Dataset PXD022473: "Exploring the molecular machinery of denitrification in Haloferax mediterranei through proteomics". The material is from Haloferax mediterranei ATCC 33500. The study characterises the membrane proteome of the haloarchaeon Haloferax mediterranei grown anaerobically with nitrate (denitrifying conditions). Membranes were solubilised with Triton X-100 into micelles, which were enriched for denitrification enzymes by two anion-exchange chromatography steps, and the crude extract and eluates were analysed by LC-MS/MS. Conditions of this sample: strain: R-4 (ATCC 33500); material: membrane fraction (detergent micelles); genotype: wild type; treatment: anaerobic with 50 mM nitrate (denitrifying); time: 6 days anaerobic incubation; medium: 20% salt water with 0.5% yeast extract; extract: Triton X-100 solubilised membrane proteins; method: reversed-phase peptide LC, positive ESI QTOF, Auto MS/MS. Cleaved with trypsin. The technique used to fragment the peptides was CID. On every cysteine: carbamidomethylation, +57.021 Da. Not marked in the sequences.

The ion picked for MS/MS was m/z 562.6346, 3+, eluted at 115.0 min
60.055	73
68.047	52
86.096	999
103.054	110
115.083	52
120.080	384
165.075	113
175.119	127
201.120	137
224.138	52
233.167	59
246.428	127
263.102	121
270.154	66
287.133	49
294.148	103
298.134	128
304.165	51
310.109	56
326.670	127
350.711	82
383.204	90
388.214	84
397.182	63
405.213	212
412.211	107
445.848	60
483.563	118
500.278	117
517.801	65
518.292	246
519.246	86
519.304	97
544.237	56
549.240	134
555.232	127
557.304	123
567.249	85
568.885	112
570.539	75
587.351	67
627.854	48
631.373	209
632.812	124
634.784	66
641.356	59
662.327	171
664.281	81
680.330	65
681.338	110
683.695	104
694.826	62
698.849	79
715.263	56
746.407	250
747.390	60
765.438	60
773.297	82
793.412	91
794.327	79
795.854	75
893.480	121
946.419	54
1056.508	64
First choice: DHGVGTLLFDLLTER (prob. 99%)
Mods: none; Formula: C75H120N20O24; Mass error: +2.1 ppm; Intensity explained: 51%; Bonds covered: 10 of 14; From protein: Hydrolase (HFX_2616, I3R7T4); Protein positions: 56-70; Species: Haloferax mediterranei; Stretches of unproven order: D1-G3, V4-T6
Marked peaks: immonium L/I at 86.10 | immonium F at 120.08 | y1 at 175.12 | internal-FD at 263.10 | y2-NH3 at 287.13 | y2 at 304.17 | b3 at 310.11 | b8-H2O++ at 388.21 | y3 at 405.21 | y4-H2O at 500.28 | y4 at 518.29 | b10-H2O++ at 519.25 | b6-H2O at 549.24 | b6 at 567.25 | y5 at 631.37 | b12++ at 641.36 | b7-H2O at 662.33 | b7 at 680.33 | y6 at 746.41 | b14-H2O++ at 747.39 | b8 at 793.41 | y7 at 893.48